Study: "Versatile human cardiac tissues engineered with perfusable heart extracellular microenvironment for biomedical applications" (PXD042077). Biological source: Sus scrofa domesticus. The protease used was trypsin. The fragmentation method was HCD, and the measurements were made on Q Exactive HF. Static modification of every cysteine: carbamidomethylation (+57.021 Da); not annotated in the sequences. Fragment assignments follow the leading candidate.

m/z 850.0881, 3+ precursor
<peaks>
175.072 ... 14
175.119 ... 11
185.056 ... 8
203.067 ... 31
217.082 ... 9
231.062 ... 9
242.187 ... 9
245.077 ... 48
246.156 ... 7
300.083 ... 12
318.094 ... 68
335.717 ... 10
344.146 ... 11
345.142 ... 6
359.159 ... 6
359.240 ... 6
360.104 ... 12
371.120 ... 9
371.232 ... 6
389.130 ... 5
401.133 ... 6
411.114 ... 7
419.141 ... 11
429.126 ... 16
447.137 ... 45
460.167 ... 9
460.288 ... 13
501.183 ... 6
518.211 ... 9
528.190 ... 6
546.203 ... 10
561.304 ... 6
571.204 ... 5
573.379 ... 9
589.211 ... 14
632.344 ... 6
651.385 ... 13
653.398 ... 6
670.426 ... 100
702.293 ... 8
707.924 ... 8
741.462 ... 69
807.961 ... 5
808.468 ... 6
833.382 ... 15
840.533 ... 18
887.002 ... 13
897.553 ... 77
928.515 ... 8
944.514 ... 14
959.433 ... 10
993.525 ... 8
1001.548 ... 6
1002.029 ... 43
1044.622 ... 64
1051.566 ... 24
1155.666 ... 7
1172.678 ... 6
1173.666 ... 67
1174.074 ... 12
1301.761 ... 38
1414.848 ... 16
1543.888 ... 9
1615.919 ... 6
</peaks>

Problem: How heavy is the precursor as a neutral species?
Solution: It comes to 2547.242 Da, via (m/z − 1.00728) × 3.

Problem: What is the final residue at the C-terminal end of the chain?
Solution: The residue is arginine (R).

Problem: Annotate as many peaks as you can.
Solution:
* 175.119 = y1 +R
* 246.156 = y2 +A
* 359.240 = y3 +I
* 460.288 = y4 +T
* 573.379 = y5 +L
* 670.426 = y6 +P
* 335.717 = y6^2+
* 741.462 = y7 +A
* 371.232 = y7^2+
* 840.533 = y8 +V
* 897.553 = y9 +G
* 1044.622 = y10 +F
* 1173.666 = y11 +Q[+0.9840]
* 1301.761 = y12 +K
* 651.385 = y12^2+
* 1414.848 = y13 +L
* 707.924 = y13^2+
* 1543.888 = y14 +E
* 807.961 = y15^2+ +A
* 887.002 = y17^2+ +SA
* 944.514 = y18^2+ +D
* 1002.029 = y19^2+ +D
* 1051.566 = y20^2+ +V
* 203.067 = b2 +SD
* 318.094 = b3 +D
* 447.137 = b4 +E
* 546.203 = b5 +V
* 653.398 = y6-17
* 185.056 = b2-18
* 300.083 = b3-18
* 429.126 = b4-18
* 528.190 = b5-18
* 175.072 = a2
* 419.141 = a4
* 518.211 = a5
* 217.082 = internal DE-28
* 231.062 = internal DD
* 242.187 = internal LK
* 245.077 = internal DE
* 344.146 = internal DEV
* 345.142 = internal DSAA
* 359.159 = internal SAAE
* 360.104 = internal DDE
* 389.130 = internal DDSA
* 808.468 = y15^2+ 13C

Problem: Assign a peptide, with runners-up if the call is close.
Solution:
1. SDDEVDDSAAELKQ[+0.9840]FGVAPLTIAR, probability 99%

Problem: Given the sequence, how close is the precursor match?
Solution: Theoretical m/z = 850.0853, thus error = +3.3 ppm.

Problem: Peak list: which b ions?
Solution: b2, b3, b4 and b5.

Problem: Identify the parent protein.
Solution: Collagen alpha-3(VI) chain (COL6A3, A0A8D0XST9), residues 1347 to 1370; number of other genes with the same peptide: 93.